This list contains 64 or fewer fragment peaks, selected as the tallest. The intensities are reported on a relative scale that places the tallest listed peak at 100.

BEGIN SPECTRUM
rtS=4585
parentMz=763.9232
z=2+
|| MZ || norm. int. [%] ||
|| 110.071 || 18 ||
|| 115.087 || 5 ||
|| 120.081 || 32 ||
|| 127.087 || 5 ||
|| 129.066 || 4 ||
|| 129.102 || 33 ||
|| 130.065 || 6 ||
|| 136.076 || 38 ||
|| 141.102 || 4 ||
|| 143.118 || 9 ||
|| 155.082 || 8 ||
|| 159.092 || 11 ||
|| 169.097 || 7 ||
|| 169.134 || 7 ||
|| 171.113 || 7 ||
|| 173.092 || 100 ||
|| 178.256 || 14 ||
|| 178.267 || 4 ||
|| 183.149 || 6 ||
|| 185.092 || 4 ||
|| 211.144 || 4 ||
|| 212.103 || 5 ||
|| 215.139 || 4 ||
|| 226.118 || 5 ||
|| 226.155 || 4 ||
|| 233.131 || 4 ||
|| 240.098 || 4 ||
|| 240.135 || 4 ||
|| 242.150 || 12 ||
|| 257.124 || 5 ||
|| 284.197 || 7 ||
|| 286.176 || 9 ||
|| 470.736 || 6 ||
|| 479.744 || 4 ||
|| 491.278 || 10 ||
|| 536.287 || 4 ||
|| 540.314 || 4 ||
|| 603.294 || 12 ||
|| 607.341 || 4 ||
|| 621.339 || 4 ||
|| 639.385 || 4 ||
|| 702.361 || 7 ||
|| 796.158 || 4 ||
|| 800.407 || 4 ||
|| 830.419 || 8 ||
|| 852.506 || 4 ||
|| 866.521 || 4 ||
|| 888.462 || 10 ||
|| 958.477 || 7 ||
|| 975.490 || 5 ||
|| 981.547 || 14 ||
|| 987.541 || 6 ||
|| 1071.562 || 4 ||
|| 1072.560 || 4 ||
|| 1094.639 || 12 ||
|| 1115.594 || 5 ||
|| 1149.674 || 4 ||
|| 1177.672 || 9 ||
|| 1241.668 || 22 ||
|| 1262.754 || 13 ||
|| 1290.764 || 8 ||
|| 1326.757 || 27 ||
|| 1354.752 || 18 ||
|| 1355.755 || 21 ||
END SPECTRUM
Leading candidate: GIIQQVGRELM(ox)IPG
ID confidence: 0.99
Monoisotopic mass: 1525.8286 Da
Precursor mass error: +2.1 ppm
Bonds covered: 10 of 13
Organism: Homo sapiens
Residues whose order the peaks leave open: G1-I2, G7-R8, P13-G14
Peak identities: 143.118 a2; 155.082 y2-H2O; 171.113 b2; 173.092 y2; 284.197 b3; 286.176 y3; 491.278 b9(2+); 540.314 b5; 621.339 b11(2+); 639.385 b6; 852.506 b8; 888.462 y8; 981.547 b9; 1094.639 b10; 1115.594 y10; 1177.672 b11-CH4SO; 1241.668 b11; 1326.757 a12; 1354.752 b12; 1355.755 b12+i

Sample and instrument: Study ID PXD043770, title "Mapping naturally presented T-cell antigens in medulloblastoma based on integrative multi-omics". Sample: Homo sapiens. The sample: material: brain tumor tissue; clinical group: medulloblastoma; extract: HLA class II immunoprecipitation (Tü39 and L243). Peptides analyzed as is, no protease digest. Instrument: Orbitrap Fusion Lumos, HCD.